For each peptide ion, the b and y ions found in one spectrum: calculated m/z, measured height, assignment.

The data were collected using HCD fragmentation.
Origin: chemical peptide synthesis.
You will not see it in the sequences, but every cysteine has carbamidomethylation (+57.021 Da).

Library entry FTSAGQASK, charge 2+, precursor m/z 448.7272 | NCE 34
```
147.113 = 198 y1
234.145 = 196 y2
249.123 = 184 b2
305.182 = 318 y3
433.241 = 29 y4
490.262 = 357 y5
561.299 = 297 y6
648.331 = 999 y7
749.379 = 349 y8
```

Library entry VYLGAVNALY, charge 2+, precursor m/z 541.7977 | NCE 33
```
182.081 = 999 y1
263.139 = 95 b2
295.165 = 72 y2
504.282 = 77 b5
603.350 = 51 b6
717.393 = 71 b7
788.430 = 149 b8
901.514 = 80 b9
```

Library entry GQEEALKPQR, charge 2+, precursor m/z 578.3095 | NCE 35
```
175.119 = 192 y1
186.087 = 472 b2
303.178 = 47 y2
315.130 = 255 b3
356.727 = 61 y6++
400.230 = 999 y3
421.248 = 161 y7++
444.173 = 68 b4
485.769 = 309 y8++
515.210 = 134 b5
528.325 = 466 y4
628.294 = 86 b6
641.409 = 350 y5
712.446 = 510 y6
841.489 = 342 y7
970.532 = 604 y8
```

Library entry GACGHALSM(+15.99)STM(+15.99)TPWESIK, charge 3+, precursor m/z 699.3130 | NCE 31
```
129.066 = 59 b2
147.113 = 244 y1
260.197 = 64 y2
289.096 = 97 b3
347.229 = 209 y3
380.205 = 220 y6++
430.729 = 50 y7++
451.186 = 56 b9++
476.271 = 76 y4
483.177 = 91 b5
554.214 = 197 b6
662.351 = 192 y5
667.298 = 404 b7
754.330 = 289 b8
759.404 = 999 y6
860.451 = 467 y7
901.365 = 89 b9
988.398 = 75 b10
1007.487 = 420 y8
1108.534 = 77 y9
1195.566 = 76 y10
```

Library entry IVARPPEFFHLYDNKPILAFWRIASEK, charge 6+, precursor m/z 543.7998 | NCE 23
```
147.113 = 102 y1
213.160 = 999 b2
220.653 = 15 b4++
269.179 = 9 b5++
284.197 = 14 b3
363.187 = 15 y3
398.885 = 53 b10+++
436.580 = 36 b11+++
477.610 = 862 y12+++
518.782 = 46 y8++
520.308 = 25 y13+++
529.277 = 82 b13+++
529.295 = 82 b9++
547.309 = 15 y5
554.301 = 130 y9++
558.323 = 894 y14+++
567.291 = 76 b14+++
596.665 = 58 y15+++
597.825 = 133 b10++
642.340 = 34 b16+++
651.019 = 208 y16+++
667.385 = 82 y11++
688.714 = 125 y17+++
715.911 = 617 y12++
734.400 = 34 y18+++
783.423 = 18 y19+++
850.433 = 27 b14++
```

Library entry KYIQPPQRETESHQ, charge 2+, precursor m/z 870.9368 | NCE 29
```
147.076 = 140 y1
284.135 = 197 y2
371.167 = 158 y3
405.250 = 88 b3
533.308 = 190 b4
604.786 = 313 y10++
668.816 = 92 y11++
725.358 = 167 y12++
797.902 = 780 b13++
806.889 = 478 y13++
1111.513 = 150 y9
1208.565 = 999 y10
1336.624 = 64 y11
1370.706 = 76 b11
```

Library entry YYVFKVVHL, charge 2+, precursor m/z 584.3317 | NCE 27
```
132.102 = 34 y1
269.161 = 364 y2
327.134 = 999 b2
368.229 = 101 y3
371.734 = 38 y6++
421.268 = 475 y7++
426.202 = 190 b3
467.298 = 166 y4
502.800 = 268 y8++
518.784 = 426 b8++
595.393 = 236 y5
742.461 = 826 y6
800.434 = 84 b6
841.529 = 995 y7
899.503 = 176 b7
1004.593 = 131 y8
```

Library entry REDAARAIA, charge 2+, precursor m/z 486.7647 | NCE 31
```
203.139 = 143 y2
286.151 = 80 b2
350.180 = 734 b6++
385.699 = 508 b7++
401.178 = 824 b3
442.241 = 492 b8++
472.215 = 200 b4
501.314 = 166 y5
543.252 = 284 b5
572.352 = 999 y6
687.378 = 377 y7
816.421 = 349 y8
```

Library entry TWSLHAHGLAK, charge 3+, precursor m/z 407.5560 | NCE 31
```
147.113 = 360 y1
218.150 = 224 y2
263.161 = 81 y5++
288.134 = 223 b2
367.209 = 886 y7++
388.255 = 214 y4
423.751 = 155 y8++
445.717 = 79 b8++
467.267 = 999 y9++
525.314 = 244 y5
560.307 = 189 y10++
596.352 = 495 y6
733.410 = 240 y7
933.526 = 71 y9
```